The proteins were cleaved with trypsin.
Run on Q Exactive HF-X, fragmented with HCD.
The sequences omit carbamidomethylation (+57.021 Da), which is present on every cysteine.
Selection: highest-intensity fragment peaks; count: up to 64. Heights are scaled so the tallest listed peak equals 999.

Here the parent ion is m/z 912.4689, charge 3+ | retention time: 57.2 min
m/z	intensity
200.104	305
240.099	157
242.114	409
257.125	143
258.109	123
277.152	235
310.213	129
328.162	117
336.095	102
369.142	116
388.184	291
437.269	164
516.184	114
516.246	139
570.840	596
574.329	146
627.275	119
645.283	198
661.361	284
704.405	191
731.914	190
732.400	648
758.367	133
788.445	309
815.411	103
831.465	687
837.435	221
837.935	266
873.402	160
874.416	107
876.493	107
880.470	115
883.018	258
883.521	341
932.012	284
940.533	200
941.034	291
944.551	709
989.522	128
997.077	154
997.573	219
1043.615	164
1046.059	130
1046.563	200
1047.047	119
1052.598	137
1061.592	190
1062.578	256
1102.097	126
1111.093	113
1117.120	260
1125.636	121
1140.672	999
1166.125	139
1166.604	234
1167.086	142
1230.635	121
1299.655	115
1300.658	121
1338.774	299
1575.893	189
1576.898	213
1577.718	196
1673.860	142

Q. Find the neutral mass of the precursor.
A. (m/z − 1.00728) × 3 = 2734.385 Da.

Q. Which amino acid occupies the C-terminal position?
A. Lysine, i.e. K.

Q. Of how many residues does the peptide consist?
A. Residue count: 26.

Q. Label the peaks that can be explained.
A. int. AQ (200.104), int. QE-H2O (240.099), b3-H2O (242.114), int. QQ (257.125), int. QE (258.109), int. PVI (310.213), int. AQQ (328.162), int. PAS[+79.9663] (336.095), b4 (388.184), y4 (437.269), b5 (516.246), y11²⁺ (570.840), y5 (574.329), b6-H2O (627.275), b6 (645.283), y6 (661.361), y14-H3PO4²⁺ (704.405), y7 (732.400), b7 (758.367), y16-H3PO4²⁺ (788.445), y8 (831.465), y16²⁺ (837.435), y16²⁺ M+1 (837.935), b8 (873.402), y18-H3PO4²⁺ (883.018), y18-H3PO4²⁺ M+1 (883.521), y18²⁺ (932.012), y19-H3PO4²⁺ (940.533), y19-H3PO4²⁺ M+1 (941.034), y9 (944.551), y19²⁺ (989.522), y20-H3PO4²⁺ (997.077), y20-H3PO4²⁺ M+1 (997.573), y10 (1043.615), y20²⁺ (1046.059), y20²⁺ M+1 (1046.563), y21-H3PO4²⁺ (1061.592), y22-H3PO4²⁺ (1125.636), y11 (1140.672), b12 (1230.635), b13-H3PO4 (1299.655), b13-H3PO4 M+1 (1300.658), y13 (1338.774), y16-H3PO4 (1575.893), y16-H3PO4 M+1 (1576.898), b15-H2O (1577.718), y16 (1673.860)

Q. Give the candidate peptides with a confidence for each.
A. STAQQELDGK[+4.0251]PAS[+79.9663]PTPVIVASHTANK[+4.0251]
Assignment confidence: 0.98